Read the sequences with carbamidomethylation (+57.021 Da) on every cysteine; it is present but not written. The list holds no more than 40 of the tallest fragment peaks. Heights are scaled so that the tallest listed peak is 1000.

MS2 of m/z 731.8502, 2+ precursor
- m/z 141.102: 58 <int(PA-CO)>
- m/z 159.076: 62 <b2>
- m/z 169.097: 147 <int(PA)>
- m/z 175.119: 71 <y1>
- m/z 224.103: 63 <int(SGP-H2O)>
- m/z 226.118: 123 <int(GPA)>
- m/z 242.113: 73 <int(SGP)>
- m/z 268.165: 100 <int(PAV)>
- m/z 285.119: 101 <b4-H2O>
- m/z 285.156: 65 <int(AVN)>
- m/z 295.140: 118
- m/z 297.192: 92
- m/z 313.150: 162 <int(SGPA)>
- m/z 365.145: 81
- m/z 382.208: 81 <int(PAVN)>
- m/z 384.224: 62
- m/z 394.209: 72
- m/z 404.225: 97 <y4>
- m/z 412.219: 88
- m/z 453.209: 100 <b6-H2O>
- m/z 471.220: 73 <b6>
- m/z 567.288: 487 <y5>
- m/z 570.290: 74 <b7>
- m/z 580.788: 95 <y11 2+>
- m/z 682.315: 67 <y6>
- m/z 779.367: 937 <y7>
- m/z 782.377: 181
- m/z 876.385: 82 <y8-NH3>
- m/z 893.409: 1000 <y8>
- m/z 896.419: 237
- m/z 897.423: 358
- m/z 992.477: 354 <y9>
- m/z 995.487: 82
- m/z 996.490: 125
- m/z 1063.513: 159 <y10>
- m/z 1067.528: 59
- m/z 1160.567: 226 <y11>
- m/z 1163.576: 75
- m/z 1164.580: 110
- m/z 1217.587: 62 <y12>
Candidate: ASSGPAVNPDYGATR 0.99
PTMs: none | Formula: C61H95N19O23 | Calculated mass: 1461.6848 Da | Precursor error: +0.7 ppm | Matched intensity: 74% | Bond coverage: 11 of 14 | Measured neutral mass: 1461.686 Da | Stretches of unproven order: A1-S2, G12-T14

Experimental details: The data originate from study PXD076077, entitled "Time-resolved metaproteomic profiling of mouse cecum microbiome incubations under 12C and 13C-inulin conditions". Protease for the digest: trypsin. Spectra were recorded on Orbitrap Fusion using HCD fragmentation.